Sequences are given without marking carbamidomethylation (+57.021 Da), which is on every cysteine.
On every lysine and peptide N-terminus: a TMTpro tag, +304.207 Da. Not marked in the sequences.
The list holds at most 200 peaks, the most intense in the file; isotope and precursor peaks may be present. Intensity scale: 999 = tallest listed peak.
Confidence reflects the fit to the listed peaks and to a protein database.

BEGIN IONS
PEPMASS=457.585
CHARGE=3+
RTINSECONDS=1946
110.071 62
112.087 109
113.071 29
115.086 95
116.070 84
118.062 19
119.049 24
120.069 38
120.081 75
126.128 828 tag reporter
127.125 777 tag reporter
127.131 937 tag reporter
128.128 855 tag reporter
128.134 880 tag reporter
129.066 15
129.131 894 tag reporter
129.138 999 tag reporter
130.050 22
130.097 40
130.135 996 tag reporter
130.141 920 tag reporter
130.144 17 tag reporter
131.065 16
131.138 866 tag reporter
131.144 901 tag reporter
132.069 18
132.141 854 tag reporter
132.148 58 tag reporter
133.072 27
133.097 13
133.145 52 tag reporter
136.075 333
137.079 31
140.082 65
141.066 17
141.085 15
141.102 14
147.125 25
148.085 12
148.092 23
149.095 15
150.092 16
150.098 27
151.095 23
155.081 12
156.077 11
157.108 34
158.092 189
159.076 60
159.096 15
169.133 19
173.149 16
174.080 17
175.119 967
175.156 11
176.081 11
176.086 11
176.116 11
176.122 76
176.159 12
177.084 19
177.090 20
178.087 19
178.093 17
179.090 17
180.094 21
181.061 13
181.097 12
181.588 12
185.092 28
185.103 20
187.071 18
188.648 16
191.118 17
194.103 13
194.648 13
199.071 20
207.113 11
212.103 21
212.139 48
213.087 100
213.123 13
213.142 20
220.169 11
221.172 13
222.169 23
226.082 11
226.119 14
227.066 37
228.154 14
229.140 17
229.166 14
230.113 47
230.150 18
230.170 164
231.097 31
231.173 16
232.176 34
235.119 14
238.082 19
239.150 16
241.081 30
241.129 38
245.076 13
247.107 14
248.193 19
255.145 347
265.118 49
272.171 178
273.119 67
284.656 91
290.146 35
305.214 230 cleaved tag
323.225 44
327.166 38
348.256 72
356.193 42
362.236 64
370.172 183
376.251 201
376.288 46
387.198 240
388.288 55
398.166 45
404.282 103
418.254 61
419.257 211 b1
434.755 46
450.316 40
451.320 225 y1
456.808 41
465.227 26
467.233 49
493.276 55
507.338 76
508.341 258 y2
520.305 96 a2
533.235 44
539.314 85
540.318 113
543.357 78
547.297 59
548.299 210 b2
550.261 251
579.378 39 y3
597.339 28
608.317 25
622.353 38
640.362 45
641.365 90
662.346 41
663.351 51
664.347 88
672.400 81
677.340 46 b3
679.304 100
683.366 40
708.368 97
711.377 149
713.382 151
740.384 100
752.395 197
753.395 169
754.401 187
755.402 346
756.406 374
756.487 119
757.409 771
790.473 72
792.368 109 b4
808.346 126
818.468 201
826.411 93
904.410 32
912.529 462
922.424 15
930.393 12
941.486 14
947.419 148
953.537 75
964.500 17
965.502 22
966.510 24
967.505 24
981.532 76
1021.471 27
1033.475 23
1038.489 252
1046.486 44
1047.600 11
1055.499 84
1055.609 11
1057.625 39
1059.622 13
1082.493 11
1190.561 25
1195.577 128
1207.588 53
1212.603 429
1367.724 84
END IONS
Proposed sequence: NEEDAGK
Match probability: 90%
Modifications: only the fixed ones; Formula: C45[13C]14H97N11[15N]4O21; Calculated mass: 1369.7335 Da; Share of listed intensity explained: 49%; Backbone bonds with an ion: 6 of 6; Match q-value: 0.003; From protein: Heterogeneous nuclear ribonucleoprotein A/B (Hnrnpab, Q99020); Observed mass: 1369.733 Da

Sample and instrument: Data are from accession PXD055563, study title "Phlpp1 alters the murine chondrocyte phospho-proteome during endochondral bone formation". The biological source of the sample is Mus musculus. Conditions of this sample: material: chondrocytes; extract: total protein (unenriched); fraction: 01. The protease used was trypsin. MS instrument: Orbitrap Fusion Lumos.